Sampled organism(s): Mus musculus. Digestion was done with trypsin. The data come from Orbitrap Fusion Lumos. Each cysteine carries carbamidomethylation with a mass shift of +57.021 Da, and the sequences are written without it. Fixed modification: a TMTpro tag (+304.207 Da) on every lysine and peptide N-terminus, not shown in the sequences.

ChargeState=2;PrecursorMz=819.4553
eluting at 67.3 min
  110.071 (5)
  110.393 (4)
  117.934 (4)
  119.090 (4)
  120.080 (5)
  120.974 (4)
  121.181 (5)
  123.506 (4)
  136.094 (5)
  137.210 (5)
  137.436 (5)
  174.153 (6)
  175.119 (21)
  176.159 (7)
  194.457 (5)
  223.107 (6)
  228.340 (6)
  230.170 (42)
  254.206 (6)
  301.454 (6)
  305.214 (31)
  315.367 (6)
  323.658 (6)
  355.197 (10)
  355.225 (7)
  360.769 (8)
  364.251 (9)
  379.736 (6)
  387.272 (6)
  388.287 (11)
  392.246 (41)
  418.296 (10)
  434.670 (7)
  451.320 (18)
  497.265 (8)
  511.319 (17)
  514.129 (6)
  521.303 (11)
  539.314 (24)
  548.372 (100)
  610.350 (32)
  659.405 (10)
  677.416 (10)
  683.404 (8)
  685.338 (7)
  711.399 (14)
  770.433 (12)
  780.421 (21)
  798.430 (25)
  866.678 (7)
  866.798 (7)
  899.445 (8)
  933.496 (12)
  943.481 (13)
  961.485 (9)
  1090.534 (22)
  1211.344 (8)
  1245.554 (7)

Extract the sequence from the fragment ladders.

The uncharged mass of the precursor at m/z 819.4553 (2+) is 1636.896 Da.

With water plus a proton (19.018) as the starting point, the y ladder from the C-terminus reads:
y1 451.320: +432.302 = K(+304.21)
y2 548.372: +97.052 = P
y3 677.416: +129.044 = E
The last y ion falls 960.49 short of MH+, which corresponds to an unassigned stretch

In the b series, reading runs from the N-terminus and begins at a proton (1.007):
b1 392.246: +391.239 = S with the terminal +304.21
b2 539.314: +147.068 = F
b3 610.350: +71.036 = A
b4 711.399: +101.049 = T
b5 798.430: +87.031 = S
b6 961.485: +163.055 = Y
b7 1090.534: +129.049 = E
Going from the last b ion to the whole peptide (MH+ minus water): 529.36 = possibly K(+304.21) + P

Match = SFATSYEPK, mass (calc.) = 1636.896 Da.

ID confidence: 99%
Peak annotations:
| m/z | ion |
|---|---|
| 120.080 | imm F |
| 305.214 | tag ion |
| 364.251 | a1 |
| 392.246 | b1 |
| 451.320 | y1 |
| 511.319 | a2 |
| 521.303 | b2-H2O |
| 539.314 | b2 |
| 548.372 | y2 |
| 610.350 | b3 |
| 659.405 | y3-H2O |
| 677.416 | y3 |
| 683.404 | a4 |
| 711.399 | b4 |
| 770.433 | a5 |
| 780.421 | b5-H2O |
| 798.430 | b5 |
| 933.496 | a6 |
| 943.481 | b6-H2O |
| 961.485 | b6 |
| 1090.534 | b7 |